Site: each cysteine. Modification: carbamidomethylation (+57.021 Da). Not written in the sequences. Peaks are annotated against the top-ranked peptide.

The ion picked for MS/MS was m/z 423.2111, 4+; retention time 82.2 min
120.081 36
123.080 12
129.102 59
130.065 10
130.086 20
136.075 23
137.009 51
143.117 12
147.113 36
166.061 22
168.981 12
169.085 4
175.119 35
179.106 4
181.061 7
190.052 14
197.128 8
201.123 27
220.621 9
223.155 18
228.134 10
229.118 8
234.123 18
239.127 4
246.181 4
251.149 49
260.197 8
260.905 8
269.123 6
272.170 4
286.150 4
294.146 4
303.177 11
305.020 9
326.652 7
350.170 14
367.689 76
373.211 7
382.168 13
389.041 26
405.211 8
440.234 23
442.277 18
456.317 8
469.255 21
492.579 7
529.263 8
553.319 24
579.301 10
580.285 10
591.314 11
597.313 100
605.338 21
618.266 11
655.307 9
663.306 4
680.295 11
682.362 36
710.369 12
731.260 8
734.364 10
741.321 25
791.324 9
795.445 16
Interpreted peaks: 682.362 (y5+), 175.119 (y1+), 553.319 (y4+), 440.234 (y3+), 795.445 (y6+), 303.177 (y2+), 580.285 (b5-H2O+), 220.621 (y3++), 286.150 (y2-NH3+)
Match: SQERPCHLELHQR, probability 90%
Modified residues: only the fixed ones
Chemical formula: C69H112N26O22S
Intensity explained: 15%
Bond coverage: 6 of 12
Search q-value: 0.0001
Observed mass: 1688.815 Da
Order not fixed by the main ion series: S1-H7

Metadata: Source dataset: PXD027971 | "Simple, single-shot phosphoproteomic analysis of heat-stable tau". The study covers Macaca mulatta and Rattus norvegicus. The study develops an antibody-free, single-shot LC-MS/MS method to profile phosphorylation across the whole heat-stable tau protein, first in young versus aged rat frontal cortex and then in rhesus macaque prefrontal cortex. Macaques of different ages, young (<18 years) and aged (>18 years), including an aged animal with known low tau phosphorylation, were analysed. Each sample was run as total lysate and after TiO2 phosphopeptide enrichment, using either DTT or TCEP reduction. Recorded for this sample: material: dorsolateral prefrontal cortex; time: 15.5 years of age; age group: young; extract: heat-stable fraction, total lysate (unenriched). Digestion enzyme: trypsin. The instrument used was Q Exactive.